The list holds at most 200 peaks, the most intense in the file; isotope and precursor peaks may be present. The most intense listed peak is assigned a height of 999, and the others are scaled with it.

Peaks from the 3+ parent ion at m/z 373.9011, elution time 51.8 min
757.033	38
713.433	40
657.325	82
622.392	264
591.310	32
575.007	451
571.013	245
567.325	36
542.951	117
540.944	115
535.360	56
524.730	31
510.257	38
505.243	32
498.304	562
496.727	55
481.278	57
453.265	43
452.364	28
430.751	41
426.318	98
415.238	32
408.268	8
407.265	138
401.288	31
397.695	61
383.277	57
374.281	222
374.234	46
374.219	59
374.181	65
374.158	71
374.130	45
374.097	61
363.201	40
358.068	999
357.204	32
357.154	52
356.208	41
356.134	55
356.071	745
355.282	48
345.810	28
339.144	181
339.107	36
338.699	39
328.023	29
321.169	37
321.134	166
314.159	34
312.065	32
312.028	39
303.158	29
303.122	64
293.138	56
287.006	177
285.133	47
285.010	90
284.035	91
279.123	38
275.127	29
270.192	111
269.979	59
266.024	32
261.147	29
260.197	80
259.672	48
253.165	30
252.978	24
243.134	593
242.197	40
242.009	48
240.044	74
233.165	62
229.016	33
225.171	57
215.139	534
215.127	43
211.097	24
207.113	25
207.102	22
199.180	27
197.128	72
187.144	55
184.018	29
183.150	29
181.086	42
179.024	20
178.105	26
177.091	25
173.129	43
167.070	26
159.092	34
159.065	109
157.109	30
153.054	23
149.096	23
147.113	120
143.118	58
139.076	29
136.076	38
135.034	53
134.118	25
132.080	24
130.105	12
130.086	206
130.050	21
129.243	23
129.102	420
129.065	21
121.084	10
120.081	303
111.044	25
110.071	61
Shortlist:
1) RIIDSKFLK - almost certain, 99%
Cleavages seen: 7 of 8
Explained peaks:
mz,ion
147.113,y1+
260.197,y2+
407.265,y3+
535.360,y4+
622.392,y5+
270.192,b2+
383.277,b3+
498.304,b4+
713.433,b6+
430.751,b7++
129.102,y1-H2O+
130.086,y1-NH3+
259.672,y4-NH3++
253.165,b2-NH3+
481.278,b4-NH3+
567.325,b5-H2O+
242.197,a2+
355.282,a3+
363.201,SKF internal
120.081,Imm-F
121.084,Imm-F isotope
408.268,y3+ isotope

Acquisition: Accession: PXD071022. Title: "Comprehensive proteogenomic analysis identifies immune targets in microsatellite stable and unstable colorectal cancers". Sample source (organism): Homo sapiens. Recorded for this sample: material: primary tumor tissue (colon); clinical group: colorectal adenocarcinoma; extract: HLA class I peptides (W6/32 immunoprecipitation). Digestion: none; peptides measured without protease treatment. Note that the instrument was Orbitrap Ascend.